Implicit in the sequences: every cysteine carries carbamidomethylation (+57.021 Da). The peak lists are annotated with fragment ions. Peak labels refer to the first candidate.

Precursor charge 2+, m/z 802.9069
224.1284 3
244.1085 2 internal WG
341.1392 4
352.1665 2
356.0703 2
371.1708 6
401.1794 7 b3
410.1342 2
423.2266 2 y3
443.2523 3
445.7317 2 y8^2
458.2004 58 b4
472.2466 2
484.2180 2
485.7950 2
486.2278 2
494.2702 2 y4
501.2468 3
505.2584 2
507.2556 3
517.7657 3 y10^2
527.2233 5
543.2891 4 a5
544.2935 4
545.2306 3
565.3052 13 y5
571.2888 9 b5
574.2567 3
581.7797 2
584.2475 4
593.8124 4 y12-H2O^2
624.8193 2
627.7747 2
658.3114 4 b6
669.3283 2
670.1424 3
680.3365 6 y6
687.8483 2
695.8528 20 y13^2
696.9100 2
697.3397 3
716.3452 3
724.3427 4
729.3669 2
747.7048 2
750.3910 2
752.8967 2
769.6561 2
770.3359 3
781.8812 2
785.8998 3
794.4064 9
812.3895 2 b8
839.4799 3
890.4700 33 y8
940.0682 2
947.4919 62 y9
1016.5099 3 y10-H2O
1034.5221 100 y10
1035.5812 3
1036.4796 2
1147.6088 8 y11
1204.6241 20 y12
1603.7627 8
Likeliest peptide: DVWGISGPIDAAFTR
Reliability: 99%
Could also be: nothing close
Modified residues: none | Molecular formula: C73H109N19O22 | Calculated mass: 1603.7995 Da | Mass error: -0.1 ppm | Share of listed intensity explained: 74% | Bond coverage: 11 of 14 | Neutral mass: 1603.799 Da | Stretches of unproven order: D1-V2, F13-R15

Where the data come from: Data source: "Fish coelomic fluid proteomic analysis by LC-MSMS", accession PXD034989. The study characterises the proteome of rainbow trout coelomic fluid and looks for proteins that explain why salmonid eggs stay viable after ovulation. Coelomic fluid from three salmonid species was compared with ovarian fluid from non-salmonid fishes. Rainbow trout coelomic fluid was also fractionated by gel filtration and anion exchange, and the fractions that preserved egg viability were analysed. enzyme=trypsin. The measurements were made on timsTOF Pro.